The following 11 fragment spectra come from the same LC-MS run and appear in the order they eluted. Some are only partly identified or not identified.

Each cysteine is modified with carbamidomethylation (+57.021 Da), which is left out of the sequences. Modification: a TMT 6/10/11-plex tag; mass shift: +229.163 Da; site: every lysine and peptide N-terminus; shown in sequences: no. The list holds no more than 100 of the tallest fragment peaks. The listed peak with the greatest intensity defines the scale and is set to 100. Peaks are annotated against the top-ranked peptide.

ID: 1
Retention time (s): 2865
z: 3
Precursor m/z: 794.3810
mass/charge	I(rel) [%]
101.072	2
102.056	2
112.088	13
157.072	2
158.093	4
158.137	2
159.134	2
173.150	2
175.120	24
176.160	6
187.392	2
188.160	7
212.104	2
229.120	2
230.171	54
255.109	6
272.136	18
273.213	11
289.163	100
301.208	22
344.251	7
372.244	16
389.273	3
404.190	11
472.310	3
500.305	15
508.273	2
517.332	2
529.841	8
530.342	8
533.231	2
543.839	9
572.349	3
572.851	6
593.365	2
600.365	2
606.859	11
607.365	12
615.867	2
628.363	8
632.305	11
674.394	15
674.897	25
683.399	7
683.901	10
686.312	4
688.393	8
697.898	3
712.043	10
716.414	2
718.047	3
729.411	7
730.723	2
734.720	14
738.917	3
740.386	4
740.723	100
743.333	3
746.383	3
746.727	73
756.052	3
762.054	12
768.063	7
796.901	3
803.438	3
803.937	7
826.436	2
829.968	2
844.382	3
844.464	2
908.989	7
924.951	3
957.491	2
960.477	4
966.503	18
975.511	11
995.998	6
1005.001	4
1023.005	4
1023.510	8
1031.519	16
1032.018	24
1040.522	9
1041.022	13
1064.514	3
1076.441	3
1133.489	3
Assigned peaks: y1 (175.12) | y2 (289.16) | y3 (404.19) | y4 (533.23) | y5 (632.31) | b1 (301.21) | b2 (372.24) | b3 (500.31) | b4 (628.36) | b5 (729.41) | b6(2+) (543.84) | b7(2+) (572.35) | b12(2+) (924.95) | y1-NH3 (158.09) | y2-NH3 (272.14) | y6-H2O (743.33) | y7-CH4SO (844.38) | b8-H3PO4(2+) (606.86) | b9-H3PO4(2+) (688.39) | b11-H3PO4(2+) (826.44) | a1 (273.21) | a2 (344.25) | a3 (472.31) | a4 (600.37) | Q immonium (101.07) | E immonium (102.06) | R-NH3 immonium (112.09) | intact tag (230.17) | b8-H3PO4(2+) M+1 (607.37)
Peptide: AAQQTKGS[Phospho]YM[Oxidation]EVEDNR
Match confidence: very likely
Could also be: AAQQTKGSY[Phospho]M[Oxidation]EVEDNR (long shot)
Calculated mass: 2380.1136 Da
Bonds covered: 12 of 15
Protein's organism: Mus musculus
Order taken from the database: S8-E11

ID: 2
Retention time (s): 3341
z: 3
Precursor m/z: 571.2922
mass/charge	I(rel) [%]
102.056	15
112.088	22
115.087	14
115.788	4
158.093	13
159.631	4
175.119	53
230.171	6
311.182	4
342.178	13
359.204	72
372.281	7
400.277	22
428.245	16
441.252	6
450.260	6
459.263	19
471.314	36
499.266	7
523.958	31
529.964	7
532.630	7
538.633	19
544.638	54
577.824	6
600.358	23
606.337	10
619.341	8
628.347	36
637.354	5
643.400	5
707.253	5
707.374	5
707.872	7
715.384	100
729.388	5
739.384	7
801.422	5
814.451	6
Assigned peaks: y1 (175.12) | y3 (359.20) | b2 (400.28) | b3 (471.31) | b4 (600.36) | b5 (715.38) | b6 (814.45) | y1-NH3 (158.09) | y3-NH3 (342.18) | y8-H3PO4(2+) (450.26) | b9-H2O(2+) (577.82) | b10-H3PO4(2+) (628.35) | a2 (372.28) | prec-H3PO4(3+) (538.63) | E immonium (102.06) | R-NH3 immonium (112.09) | intact tag (230.17)
Peptide: GLAEDVTRTT[Phospho]PSR
Match confidence: likely
Could also be: GLAEDVTRT[Phospho]TPSR (long shot)
Protein's organism: Mus musculus

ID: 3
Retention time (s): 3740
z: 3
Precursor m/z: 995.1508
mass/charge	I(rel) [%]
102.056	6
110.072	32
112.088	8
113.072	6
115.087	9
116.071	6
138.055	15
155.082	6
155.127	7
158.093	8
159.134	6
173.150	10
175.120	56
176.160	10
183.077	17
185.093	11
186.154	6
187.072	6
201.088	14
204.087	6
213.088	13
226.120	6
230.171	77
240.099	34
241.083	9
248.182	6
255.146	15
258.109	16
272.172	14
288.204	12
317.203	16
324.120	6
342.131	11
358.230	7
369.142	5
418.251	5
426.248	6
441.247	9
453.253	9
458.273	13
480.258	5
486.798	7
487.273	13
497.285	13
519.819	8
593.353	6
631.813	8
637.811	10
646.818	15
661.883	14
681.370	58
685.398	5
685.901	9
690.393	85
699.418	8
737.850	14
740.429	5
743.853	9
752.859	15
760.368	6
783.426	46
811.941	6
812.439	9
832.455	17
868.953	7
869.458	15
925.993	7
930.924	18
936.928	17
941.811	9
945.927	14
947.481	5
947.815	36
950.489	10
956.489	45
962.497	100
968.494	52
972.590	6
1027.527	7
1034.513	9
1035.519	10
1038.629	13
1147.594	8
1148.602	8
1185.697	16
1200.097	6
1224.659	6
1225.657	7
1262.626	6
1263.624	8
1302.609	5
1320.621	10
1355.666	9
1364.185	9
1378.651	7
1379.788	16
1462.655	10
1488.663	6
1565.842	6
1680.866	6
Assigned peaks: y1 (175.12) | y2 (272.17) | y4 (497.29) | y6 (681.37) | y7 (1038.63) | y7(2+) (519.82) | y8 (1185.70) | y8(2+) (593.35) | y9(2+) (661.88) | y10 (1379.79) | y10(2+) (690.39) | y12 (1565.84) | y12(2+) (783.43) | y13 (1680.87) | y15(2+) (925.99) | y21(2+) (1200.10) | b1 (317.20) | b2 (418.25) | y1-NH3 (158.09) | y2-NH3 (255.15) | y4-NH3 (480.26) | b3-H3PO4 (487.27) | b6-H3PO4 (760.37) | b12-H3PO4 (1320.62) | prec-H3PO4(3+) (962.50) | internal-PS (185.09) | internal-GE (187.07) | internal-PQ (226.12) | internal-GHFK (699.42) | E immonium (102.06) | H immonium (110.07) | R-NH3 immonium (112.09) | intact tag (230.17)
Peptide: STS[Phospho]SGETSSGLDADGHFKPSPQPR
Match confidence: very likely
Could also be: STSS[Phospho]GETSSGLDADGHFKPSPQPR (long shot)
Calculated mass: 2982.4126 Da
Bonds covered: 14 of 23
Protein's organism: Mus musculus
Order taken from the database: S4-S9, G10-L11, A13-D14, P19-S20, P21-Q22

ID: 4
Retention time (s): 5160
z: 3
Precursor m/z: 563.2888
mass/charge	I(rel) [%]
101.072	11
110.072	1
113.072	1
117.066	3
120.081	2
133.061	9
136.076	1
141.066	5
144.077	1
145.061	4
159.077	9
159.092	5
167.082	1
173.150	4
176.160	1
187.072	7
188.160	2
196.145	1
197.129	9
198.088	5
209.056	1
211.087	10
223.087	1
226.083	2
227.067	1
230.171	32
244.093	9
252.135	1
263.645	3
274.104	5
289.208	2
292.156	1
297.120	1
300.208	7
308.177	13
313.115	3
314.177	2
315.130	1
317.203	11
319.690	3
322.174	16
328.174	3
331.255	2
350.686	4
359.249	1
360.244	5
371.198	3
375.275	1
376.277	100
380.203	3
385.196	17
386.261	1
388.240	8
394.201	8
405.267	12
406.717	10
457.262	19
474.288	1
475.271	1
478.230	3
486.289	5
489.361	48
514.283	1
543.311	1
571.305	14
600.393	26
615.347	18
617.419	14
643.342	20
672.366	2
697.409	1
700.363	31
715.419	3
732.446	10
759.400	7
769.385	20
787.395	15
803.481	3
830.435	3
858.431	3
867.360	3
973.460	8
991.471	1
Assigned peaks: y1 (376.28) | y2 (489.36) | y3 (617.42) | y4 (732.45) | y5 (803.48) | b1 (317.20) | b2 (388.24) | y1-NH3 (359.25) | y3-NH3 (600.39) | y4-NH3 (715.42) | b3-H3PO4 (457.26) | b4-H3PO4 (643.34) | b5-H3PO4 (700.36) | b6-H3PO4 (787.40) | b6-H2O (867.36) | b7-H3PO4 (858.43) | b8-H3PO4 (973.46) | a1 (289.21) | a2 (360.24) | internal-GS-CO (117.07) | internal-SA-H2O (141.07) | internal-GS (145.06) | internal-SA (159.08) | internal-AD (187.07) | internal-DQ (244.09) | internal-SAD (274.10) | internal-ADQ (315.13) | Q immonium (101.07) | W immonium (159.09) | intact tag (230.17)
Peptide: SAS[Phospho]WGSADQLK
Match confidence: near certain
Calculated mass: 1686.8384 Da
Bonds covered: 7 of 10
Protein's organism: Mus musculus
Order taken from the database: S3-S6

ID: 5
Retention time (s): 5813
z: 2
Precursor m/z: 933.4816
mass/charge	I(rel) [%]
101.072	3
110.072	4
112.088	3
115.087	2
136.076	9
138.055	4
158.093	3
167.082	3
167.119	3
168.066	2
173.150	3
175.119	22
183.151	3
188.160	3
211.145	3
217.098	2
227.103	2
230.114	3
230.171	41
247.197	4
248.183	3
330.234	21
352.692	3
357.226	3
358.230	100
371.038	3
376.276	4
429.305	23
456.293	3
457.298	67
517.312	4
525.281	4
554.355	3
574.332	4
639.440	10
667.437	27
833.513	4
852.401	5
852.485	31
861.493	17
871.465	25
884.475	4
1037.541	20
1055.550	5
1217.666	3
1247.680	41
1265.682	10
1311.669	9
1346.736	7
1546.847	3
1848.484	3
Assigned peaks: y1 (175.12) | y5 (517.31) | b1 (358.23) | b2 (457.30) | b3 (554.36) | b4 (667.44) | y1-NH3 (158.09) | y9-CH4SO (871.47) | y13-H3PO4 (1311.67) | b6-H3PO4 (833.51) | a1 (330.23) | a2 (429.31) | a4 (639.44) | internal-PL-CO (183.15) | internal-PL (211.15) | internal-SAA (230.11) | Q immonium (101.07) | R-NH3 immonium (112.09) | intact tag (230.17)
Peptide: QVPLPS[Phospho]PSSM[Oxidation]SAALR
Match confidence: likely
Could also be: QVPLPSPS[Phospho]SM[Oxidation]SAALR (long shot); QVPLPSPSS[Phospho]M[Oxidation]SAALR (long shot)
Protein's organism: Mus musculus

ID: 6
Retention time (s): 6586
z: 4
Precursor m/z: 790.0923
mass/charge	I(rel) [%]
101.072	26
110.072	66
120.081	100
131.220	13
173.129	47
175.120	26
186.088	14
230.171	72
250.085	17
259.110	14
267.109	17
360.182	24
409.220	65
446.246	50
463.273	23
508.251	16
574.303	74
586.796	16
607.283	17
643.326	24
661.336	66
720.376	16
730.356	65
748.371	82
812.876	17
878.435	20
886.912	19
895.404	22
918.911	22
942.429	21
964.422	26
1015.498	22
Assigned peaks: y1 (175.12) | y3 (409.22) | y8 (942.43) | b2 (446.25) | b3 (574.30) | b4 (661.34) | b5 (748.37) | b6 (895.40) | y5-CH4SO (607.28) | y8-CH4SO (878.44) | y9-CH4SO (1015.50) | b4-H2O (643.33) | b5-H2O (730.36) | b7-H2O (964.42) | a5 (720.38) | internal-GQ (186.09) | internal-EH (267.11) | Q immonium (101.07) | H immonium (110.07) | F immonium (120.08) | intact tag (230.17)
Peptide: SEQSSM[Oxidation]SIEFGQES[Phospho]PEHSLAM[Oxidation]DFSR
Match confidence: likely
Could also be: SEQSSM[Oxidation]S[Phospho]IEFGQESPEHSLAM[Oxidation]DFSR (long shot); SEQSSM[Oxidation]SIEFGQESPEHS[Phospho]LAM[Oxidation]DFSR (long shot)
Protein's organism: Mus musculus

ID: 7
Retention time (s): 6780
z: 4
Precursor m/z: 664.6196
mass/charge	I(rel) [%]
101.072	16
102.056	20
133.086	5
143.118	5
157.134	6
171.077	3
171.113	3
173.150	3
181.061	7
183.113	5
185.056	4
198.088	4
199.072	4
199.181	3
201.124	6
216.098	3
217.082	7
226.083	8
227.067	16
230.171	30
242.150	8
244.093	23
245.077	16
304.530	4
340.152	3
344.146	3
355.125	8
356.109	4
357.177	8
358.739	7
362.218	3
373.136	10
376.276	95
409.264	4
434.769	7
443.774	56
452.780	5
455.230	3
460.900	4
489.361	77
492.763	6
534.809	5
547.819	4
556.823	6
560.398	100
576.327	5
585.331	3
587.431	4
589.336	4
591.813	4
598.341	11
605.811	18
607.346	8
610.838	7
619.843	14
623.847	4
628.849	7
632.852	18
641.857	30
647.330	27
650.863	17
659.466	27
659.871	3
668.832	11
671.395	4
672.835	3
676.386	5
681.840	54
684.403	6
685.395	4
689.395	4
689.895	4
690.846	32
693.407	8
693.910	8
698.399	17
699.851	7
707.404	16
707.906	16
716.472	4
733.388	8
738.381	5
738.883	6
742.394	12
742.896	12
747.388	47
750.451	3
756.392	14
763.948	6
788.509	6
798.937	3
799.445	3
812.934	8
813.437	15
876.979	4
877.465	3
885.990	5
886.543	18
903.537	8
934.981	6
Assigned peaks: y1 (376.28) | y2 (489.36) | y3 (560.40) | y4 (659.47) | y5 (788.51) | y6 (903.54) | b1 (587.43) | b2 (716.47) | b2(2+) (358.74) | b3(2+) (409.26) | b4(2+) (492.76) | b6(2+) (605.81) | b8(2+) (699.85) | b9(2+) (756.39) | b10(2+) (812.93) | b4-H3PO4 (886.54) | b4-H3PO4(2+) (443.77) | b6-H3PO4(2+) (556.82) | b7-H3PO4(2+) (607.35) | b7-H2O(2+) (647.33) | b8-H3PO4(2+) (650.86) | b8-H2O(2+) (690.85) | b9-H3PO4(2+) (707.40) | b9-H2O(2+) (747.39) | b10-H3PO4(2+) (763.95) | internal-VA-CO (143.12) | internal-VA (171.11) | internal-SL-H2O (183.11) | internal-SL (201.12) | internal-QD-CO (216.10) | internal-DE-CO (217.08) | internal-DE-H2O (227.07) | internal-IQ (242.15) | internal-QD (244.09) | internal-DE (245.08) | internal-DEV (344.15) | internal-QDE-H2O (355.13) | internal-IQD (357.18) | internal-QDE (373.14) | Q immonium (101.07) | E immonium (102.06) | intact tag (230.17) | b9-H3PO4(2+) M+1 (707.91) | b10(2+) M+1 (813.44)
Peptide: KETS[Phospho]PETSLIQDEVALK
Match confidence: very likely
Calculated mass: 2654.4388 Da
Bonds covered: 14 of 16
Protein's organism: Mus musculus
Order taken from the database: P5-E6, T7-S8

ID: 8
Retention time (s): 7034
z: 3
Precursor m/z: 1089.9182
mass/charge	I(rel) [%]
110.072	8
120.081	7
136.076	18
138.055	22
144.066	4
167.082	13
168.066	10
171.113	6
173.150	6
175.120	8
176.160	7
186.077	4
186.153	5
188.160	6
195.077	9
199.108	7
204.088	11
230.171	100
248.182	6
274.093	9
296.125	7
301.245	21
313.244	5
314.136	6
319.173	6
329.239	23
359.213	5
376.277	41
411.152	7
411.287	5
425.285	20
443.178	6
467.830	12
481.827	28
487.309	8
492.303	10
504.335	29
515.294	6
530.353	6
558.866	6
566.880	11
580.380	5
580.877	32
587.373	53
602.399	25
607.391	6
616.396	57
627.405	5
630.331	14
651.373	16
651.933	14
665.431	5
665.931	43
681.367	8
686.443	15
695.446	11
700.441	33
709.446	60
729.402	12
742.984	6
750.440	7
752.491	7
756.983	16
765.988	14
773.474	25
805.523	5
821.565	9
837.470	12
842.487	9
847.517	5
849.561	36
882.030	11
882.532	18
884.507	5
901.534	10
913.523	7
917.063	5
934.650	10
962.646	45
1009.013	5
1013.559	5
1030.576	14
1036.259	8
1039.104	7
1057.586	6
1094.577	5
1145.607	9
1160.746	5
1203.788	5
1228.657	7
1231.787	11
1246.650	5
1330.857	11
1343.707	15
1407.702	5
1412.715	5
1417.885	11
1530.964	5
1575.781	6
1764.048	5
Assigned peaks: y1 (376.28) | y2 (504.34) | y3 (651.37) | y4 (750.44) | y5 (837.47) | y7 (1094.58) | y10 (1407.70) | b1 (329.24) | b2 (492.30) | b3 (849.56) | b3(2+) (425.29) | b4 (962.65) | b4(2+) (481.83) | b5(2+) (530.35) | b6 (1160.75) | b6(2+) (580.88) | b7 (1231.79) | b7(2+) (616.40) | b8 (1330.86) | b8(2+) (665.93) | b9 (1417.89) | b9(2+) (709.45) | b10 (1530.96) | b10(2+) (765.99) | b11(2+) (847.52) | y2-NH3 (487.31) | y3-CH4SO (587.37) | y4-CH4SO (686.44) | y5-CH4SO (773.47) | y6-CH4SO (901.53) | y7-CH4SO (1030.58) | y8-CH4SO (1145.61) | y9-CH4SO (1246.65) | y10-CH4SO (1343.71) | b7-H2O(2+) (607.39) | b9-H2O(2+) (700.44) | b10-H2O(2+) (756.98) | b12-H3PO4(2+) (882.03) | a1 (301.25) | a3 (821.57) | a4 (934.65) | a7 (1203.79) | internal-AV (171.11) | internal-PT (199.11) | internal-PTD-H2O (296.13) | internal-PTD (314.14) | internal-PTDE (443.18) | Y immonium (136.08) | intact tag (230.17) | b12-H3PO4(2+) M+1 (882.53)
Peptide: VYKLPTAVSLYS[Phospho]PTDEQSVM[Oxidation]QK
Match confidence: near certain
Calculated mass: 3266.7118 Da
Bonds covered: 18 of 21
Protein's organism: Mus musculus
Order taken from the database: P13-D15, E16-Q17

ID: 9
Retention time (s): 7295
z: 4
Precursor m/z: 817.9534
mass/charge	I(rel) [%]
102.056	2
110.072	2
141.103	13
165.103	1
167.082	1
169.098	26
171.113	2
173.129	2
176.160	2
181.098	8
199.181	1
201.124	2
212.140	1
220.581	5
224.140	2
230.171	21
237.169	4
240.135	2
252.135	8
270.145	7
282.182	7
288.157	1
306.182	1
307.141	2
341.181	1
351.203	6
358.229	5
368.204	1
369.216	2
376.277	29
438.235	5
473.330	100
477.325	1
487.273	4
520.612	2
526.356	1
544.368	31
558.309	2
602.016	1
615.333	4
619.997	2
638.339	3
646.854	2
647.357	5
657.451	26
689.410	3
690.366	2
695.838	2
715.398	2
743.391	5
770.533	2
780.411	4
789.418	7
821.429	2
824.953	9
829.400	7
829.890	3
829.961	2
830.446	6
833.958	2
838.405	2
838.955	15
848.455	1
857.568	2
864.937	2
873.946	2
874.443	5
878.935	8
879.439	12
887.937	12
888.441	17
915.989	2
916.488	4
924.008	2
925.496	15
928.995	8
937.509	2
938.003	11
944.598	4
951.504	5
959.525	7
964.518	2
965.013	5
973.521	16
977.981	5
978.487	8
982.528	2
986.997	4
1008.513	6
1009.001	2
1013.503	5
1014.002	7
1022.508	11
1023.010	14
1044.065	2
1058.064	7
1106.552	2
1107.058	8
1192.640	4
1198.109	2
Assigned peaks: y1 (376.28) | y2 (473.33) | y2(2+) (237.17) | y3 (544.37) | y4 (657.45) | y5 (770.53) | y6 (857.57) | y7 (944.60) | b1 (358.23) | b2 (487.27) | b3 (558.31) | b4 (615.33) | b5 (743.39) | b10(2+) (695.84) | b13(2+) (838.41) | b14(2+) (887.94) | b16(2+) (987.00) | b17(2+) (1022.51) | b19(2+) (1106.55) | y3-H2O (526.36) | b7-H3PO4 (925.50) | b10-H3PO4(2+) (646.85) | b13-H3PO4(2+) (789.42) | b13-H2O(2+) (829.40) | b13-NH3(2+) (829.89) | b14-H3PO4(2+) (838.96) | b14-H2O(2+) (878.94) | b16-H3PO4(2+) (938.00) | b16-H2O(2+) (977.98) | b16-NH3(2+) (978.49) | b17-H3PO4(2+) (973.52) | b17-H2O(2+) (1013.50) | b17-NH3(2+) (1014.00) | b21-NH3(2+) (1198.11) | a5 (715.40) | internal-AP-CO (141.10) | internal-AP (169.10) | internal-LS-CO (173.13) | internal-LS (201.12) | internal-APA (240.14) | internal-PTA-H2O (252.14) | internal-PTA (270.15) | internal-PAL (282.18) | internal-TSV (288.16) | internal-TAPA (341.18) | internal-PNR (368.20) | internal-VPTA (369.22) | internal-PTAPA (438.24) | E immonium (102.06) | intact tag (230.17) | b14-H2O(2+) M+1 (879.44) | b14(2+) M+1 (888.44) | b17(2+) M+1 (1023.01)
Peptide: QEAGQIS[Phospho]PNRPTSVPTAPALSSIIAPK
Match confidence: near certain
Calculated mass: 3267.7634 Da
Bonds covered: 18 of 26
Protein's organism: Mus musculus
Order taken from the database: I6-R10, P11-S13, P15-T16, P18-A19

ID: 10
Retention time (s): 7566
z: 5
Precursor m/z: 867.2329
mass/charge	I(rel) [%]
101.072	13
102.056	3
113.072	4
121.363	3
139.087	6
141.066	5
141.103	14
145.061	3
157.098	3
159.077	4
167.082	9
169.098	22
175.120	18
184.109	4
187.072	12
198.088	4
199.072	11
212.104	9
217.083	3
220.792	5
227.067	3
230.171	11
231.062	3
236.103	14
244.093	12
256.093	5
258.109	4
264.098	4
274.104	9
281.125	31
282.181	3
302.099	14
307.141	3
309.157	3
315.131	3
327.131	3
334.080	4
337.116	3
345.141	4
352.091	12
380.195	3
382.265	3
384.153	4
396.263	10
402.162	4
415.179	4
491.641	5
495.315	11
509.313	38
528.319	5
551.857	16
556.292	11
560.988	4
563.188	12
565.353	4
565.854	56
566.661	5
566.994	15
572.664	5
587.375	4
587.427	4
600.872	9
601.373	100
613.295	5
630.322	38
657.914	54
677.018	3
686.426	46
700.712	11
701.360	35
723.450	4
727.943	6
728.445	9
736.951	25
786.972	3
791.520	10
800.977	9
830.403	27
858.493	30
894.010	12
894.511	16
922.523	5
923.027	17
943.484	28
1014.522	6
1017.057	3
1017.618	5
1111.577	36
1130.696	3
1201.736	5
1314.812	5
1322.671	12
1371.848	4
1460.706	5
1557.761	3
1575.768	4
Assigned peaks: y1 (175.12) | y5 (630.32) | y6 (701.36) | y7 (830.40) | y8 (943.48) | y9 (1014.52) | y10 (1111.58) | y10(2+) (556.29) | y12 (1322.67) | b1 (587.43) | b3 (791.52) | b3(2+) (396.26) | b5 (1017.62) | b5(2+) (509.31) | b6 (1130.70) | b6(2+) (565.85) | b7 (1201.74) | b7(2+) (601.37) | b8 (1314.81) | b8(2+) (657.91) | b9 (1371.85) | b9(2+) (686.43) | b10(2+) (736.95) | b11(2+) (800.98) | b12(2+) (858.49) | b13(2+) (894.01) | b14(2+) (922.52) | y5-NH3 (613.30) | y15-H3PO4 (1575.77) | b10-H2O(2+) (727.94) | internal-GT-H2O (141.07) | internal-AP-CO (141.10) | internal-GS (145.06) | internal-GT (159.08) | internal-AP (169.10) | internal-PN-CO (184.11) | internal-DA (187.07) | internal-SE-H2O (199.07) | internal-PN (212.10) | internal-SE (217.08) | internal-DD (231.06) | internal-QD (244.09) | internal-GSE-H2O (256.09) | internal-QE (258.11) | internal-GSE (274.10) | internal-PAL (282.18) | internal-ADD (302.10) | internal-PNP (309.16) | internal-QDA (315.13) | internal-TQD-H2O (327.13) | internal-PSS[Phospho]-H2O (334.08) | internal-TQD (345.14) | internal-PSS[Phospho] (352.09) | internal-PNPA (380.20) | internal-GTQD (402.16) | internal-PSS[Phospho]PN (563.19) | Q immonium (101.07) | E immonium (102.06) | intact tag (230.17) | b10-H2O(2+) M+1 (728.45) | b13(2+) M+1 (894.51)
Peptide: KGFPELALGTQDAGSEGAADDVAPSS[Phospho]PNPALEAPTQER
Match confidence: likely
Could also be: KGFPELALGTQDAGSEGAADDVAPS[Phospho]SPNPALEAPTQER (long shot)

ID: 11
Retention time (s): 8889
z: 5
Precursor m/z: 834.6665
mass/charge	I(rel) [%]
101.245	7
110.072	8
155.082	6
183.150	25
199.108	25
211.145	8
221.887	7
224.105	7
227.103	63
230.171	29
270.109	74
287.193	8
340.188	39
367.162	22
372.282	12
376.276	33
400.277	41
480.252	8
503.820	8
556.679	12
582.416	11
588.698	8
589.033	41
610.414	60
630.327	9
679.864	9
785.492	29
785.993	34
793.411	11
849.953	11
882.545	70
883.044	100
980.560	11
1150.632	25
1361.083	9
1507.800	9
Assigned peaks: y1 (376.28) | y10(2+) (785.49) | y12(2+) (882.55) | y12(3+) (588.70) | b1 (287.19) | b2 (400.28) | b4 (610.41) | b8 (980.56) | b10-H3PO4 (1150.63) | a2 (372.28) | a4 (582.42) | internal-PGD (270.11) | internal-PEL (340.19) | internal-PGDP (367.16) | intact tag (230.17) | y10(2+) M+1 (785.99) | y12(2+) M+1 (883.04)
Peptide: GIPLPTGDTS[Phospho]PEPELLPGDPLPPPKEVINGNIK
Match confidence: likely
Could also be: GIPLPTGDT[Phospho]SPEPELLPGDPLPPPKEVINGNIK (long shot)
Protein's organism: Mus musculus

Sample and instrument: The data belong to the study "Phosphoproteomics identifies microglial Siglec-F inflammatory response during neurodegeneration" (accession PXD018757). In terms of species, the sample is from Mus musculus. Recorded for this sample: method: TMT labelled, phosphopeptide enrichment, LC-MS/MS. Proteins were proteolysed with trypsin. Which fragmentation method? HCD.